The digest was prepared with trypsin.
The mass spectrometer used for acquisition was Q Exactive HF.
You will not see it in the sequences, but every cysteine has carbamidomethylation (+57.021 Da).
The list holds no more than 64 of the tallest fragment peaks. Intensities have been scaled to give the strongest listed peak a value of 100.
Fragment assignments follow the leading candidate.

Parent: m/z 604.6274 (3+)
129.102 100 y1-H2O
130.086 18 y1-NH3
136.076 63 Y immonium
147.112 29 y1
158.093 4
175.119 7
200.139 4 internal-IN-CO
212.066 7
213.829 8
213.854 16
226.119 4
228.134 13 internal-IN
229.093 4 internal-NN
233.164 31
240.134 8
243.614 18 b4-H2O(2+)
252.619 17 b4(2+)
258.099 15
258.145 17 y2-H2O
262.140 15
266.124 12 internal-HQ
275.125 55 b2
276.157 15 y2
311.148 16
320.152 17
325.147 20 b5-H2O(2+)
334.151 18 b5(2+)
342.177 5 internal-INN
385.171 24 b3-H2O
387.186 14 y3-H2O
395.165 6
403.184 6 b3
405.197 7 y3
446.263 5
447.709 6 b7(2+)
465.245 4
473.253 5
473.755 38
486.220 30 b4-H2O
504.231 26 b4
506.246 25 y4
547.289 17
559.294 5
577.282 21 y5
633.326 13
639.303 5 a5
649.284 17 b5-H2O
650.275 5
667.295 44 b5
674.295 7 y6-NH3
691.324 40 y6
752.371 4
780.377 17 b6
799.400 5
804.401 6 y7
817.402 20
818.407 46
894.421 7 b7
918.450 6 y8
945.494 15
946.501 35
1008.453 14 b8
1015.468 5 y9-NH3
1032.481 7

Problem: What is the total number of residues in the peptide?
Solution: Residues: 15.

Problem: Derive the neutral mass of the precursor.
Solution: 1810.860 Da, found by subtracting 1.00728 from the m/z and multiplying the difference by 3.

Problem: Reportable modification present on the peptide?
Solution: No.

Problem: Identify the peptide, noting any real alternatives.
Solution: HHQTYINNLNATEEK (0.99)

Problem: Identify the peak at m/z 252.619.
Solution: Peak at m/z 252.619, assigned b4(2+): the first 4 residues (HHQT), charge 2+.

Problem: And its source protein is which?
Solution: Superoxide dismutase (DPMN_013072, A0A9D4N6P8), residues 54 to 68.